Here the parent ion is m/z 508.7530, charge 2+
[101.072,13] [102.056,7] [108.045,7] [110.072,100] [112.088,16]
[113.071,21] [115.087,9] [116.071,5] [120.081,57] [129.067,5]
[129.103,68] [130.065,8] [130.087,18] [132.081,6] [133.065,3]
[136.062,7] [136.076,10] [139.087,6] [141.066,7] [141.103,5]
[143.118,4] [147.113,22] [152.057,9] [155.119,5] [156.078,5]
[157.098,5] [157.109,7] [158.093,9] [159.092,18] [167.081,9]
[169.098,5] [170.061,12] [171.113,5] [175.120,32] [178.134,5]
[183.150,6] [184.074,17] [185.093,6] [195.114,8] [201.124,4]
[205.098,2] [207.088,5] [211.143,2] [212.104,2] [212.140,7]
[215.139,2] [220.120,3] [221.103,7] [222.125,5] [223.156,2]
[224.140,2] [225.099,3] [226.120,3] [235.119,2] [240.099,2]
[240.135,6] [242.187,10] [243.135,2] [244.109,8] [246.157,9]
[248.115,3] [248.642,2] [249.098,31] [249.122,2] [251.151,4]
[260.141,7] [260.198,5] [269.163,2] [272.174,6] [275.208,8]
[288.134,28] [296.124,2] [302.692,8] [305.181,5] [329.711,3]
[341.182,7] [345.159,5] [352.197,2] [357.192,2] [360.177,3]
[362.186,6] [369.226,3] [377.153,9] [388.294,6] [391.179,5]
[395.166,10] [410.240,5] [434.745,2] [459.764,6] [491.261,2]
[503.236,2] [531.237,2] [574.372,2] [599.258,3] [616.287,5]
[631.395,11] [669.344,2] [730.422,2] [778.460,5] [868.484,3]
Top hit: S(ph)AFGWLKK 99%
Cleavages seen: 6 of 7
From protein: Uncharacterized protein (NCU02590, Q7SG30)
Residues: 824-831
Observed mass: 1015.491 Da
Order taken from the database: S1-A2
Peak identities:
129.10	y1-H2O
120.08	imm F
288.13	b3-H3PO4
147.11	y1
159.09	imm W
130.09	y1-NH3
631.40	y5
275.21	y2
141.07	b2-H3PO4
388.29	y3
459.76	p-H3PO4(2+)
345.16	b4-H3PO4
778.46	y6
391.18	internal FGW
357.19	internal GWL
574.37	y4
531.24	b5-H3PO4

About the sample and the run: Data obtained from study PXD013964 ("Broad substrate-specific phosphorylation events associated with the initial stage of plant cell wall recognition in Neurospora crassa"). Sample source (organism): Neurospora crassa. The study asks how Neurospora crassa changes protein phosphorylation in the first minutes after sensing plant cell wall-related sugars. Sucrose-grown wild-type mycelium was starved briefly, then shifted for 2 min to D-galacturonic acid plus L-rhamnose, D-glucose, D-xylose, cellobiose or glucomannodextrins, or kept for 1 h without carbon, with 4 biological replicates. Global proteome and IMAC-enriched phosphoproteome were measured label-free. The proteins had been digested by trypsin. Source instrument: Q Exactive.